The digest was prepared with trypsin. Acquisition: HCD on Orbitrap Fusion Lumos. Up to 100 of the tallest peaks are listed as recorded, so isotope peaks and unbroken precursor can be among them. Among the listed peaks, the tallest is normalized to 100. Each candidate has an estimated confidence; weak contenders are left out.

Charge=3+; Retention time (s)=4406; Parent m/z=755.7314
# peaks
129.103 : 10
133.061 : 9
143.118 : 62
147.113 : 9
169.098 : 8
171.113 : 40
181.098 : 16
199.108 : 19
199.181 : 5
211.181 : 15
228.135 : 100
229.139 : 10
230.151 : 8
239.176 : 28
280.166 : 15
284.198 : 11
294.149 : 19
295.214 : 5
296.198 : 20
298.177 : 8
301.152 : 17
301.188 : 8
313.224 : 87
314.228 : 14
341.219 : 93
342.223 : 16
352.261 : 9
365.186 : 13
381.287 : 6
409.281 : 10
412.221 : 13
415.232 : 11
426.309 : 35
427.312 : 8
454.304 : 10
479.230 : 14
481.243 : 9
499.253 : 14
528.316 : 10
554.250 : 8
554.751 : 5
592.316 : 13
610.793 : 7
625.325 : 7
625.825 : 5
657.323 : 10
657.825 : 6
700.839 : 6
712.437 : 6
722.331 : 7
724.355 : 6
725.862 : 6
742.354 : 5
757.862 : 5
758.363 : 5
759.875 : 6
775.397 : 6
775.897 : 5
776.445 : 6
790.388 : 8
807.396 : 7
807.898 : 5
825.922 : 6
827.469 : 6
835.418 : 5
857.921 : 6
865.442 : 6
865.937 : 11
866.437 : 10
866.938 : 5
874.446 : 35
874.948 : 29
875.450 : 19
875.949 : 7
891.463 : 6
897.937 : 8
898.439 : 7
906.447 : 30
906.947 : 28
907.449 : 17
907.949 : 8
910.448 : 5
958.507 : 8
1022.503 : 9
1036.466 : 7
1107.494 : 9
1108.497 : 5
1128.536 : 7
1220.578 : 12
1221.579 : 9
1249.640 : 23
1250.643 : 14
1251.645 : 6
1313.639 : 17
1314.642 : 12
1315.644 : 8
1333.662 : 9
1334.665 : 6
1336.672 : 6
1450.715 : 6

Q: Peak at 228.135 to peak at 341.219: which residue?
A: Observed difference: 113.084. Matching residue: leucine or isoleucine (L/I). Residue mass: 113.084.

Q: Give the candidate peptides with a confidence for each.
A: GIGLIPTVNSPGHMDAILNAM[Oxidation]K
Confidence in the match: firm, 99%

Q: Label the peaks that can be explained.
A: {"147.113": "y1", "294.149": "y2", "365.186": "y3", "479.230": "y4", "592.316": "y5", "891.463": "y8", "1022.503": "y9", "1313.639": "y12", "657.323": "y12(2+)", "700.839": "y13(2+)", "757.862": "y14(2+)", "807.396": "y15(2+)", "857.921": "y16(2+)", "906.447": "y17(2+)", "171.113": "b2", "228.135": "b3", "341.219": "b4", "454.304": "b5", "129.103": "y1-18", "230.151": "y2-64", "301.188": "y3-64", "415.232": "y4-64", "528.316": "y5-64", "712.437": "y7-64", "827.469": "y8-64", "958.507": "y9-64", "1249.640": "y12-64", "625.325": "y12-64(2+)", "1336.672": "y13-64", "1450.715": "y14-64", "725.862": "y14-64(2+)", "775.397": "y15-64(2+)", "825.922": "y16-64(2+)", "874.446": "y17-64(2+)", "897.937": "y17-17(2+)", "143.118": "a2", "313.224": "a4", "426.309": "a5", "181.098": "int. PT-18", "199.108": "int. PT", "280.166": "int. PTV-18", "284.198": "int. IGL", "298.177": "int. PTV", "301.152": "int. VNS", "412.221": "int. PTVN", "499.253": "int. PTVNS", "229.139": "b3 M+1", "314.228": "a4 M+1", "342.223": "b4 M+1", "427.312": "a5 M+1", "625.825": "y12-64(2+) M+1", "657.825": "y12(2+) M+1", "758.363": "y14(2+) M+1", "775.897": "y15-64(2+) M+1", "807.898": "y15(2+) M+1", "874.948": "y17-64(2+) M+1", "875.450": "y17-64(2+) M+2", "875.949": "y17-64(2+) M+3", "898.439": "y17-17(2+) M+1", "906.947": "y17(2+) M+1", "907.449": "y17(2+) M+2", "907.949": "y17(2+) M+3", "1250.643": "y12-64 M+1", "1251.645": "y12-64 M+2", "1314.642": "y12 M+1", "1315.644": "y12 M+2"}

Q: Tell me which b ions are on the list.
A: b2, b3, b4 and b5.

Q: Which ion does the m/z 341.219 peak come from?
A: Ion b4 is the peak at m/z 341.219: the first 4 residues (GIGL), charge 1+.

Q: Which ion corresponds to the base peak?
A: Ion: b3. m/z: 228.135. Corresponds to the first 3 residues (GIG), charge 1+.

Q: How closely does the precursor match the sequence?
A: Computed m/z 755.7292, giving +2.9 ppm error.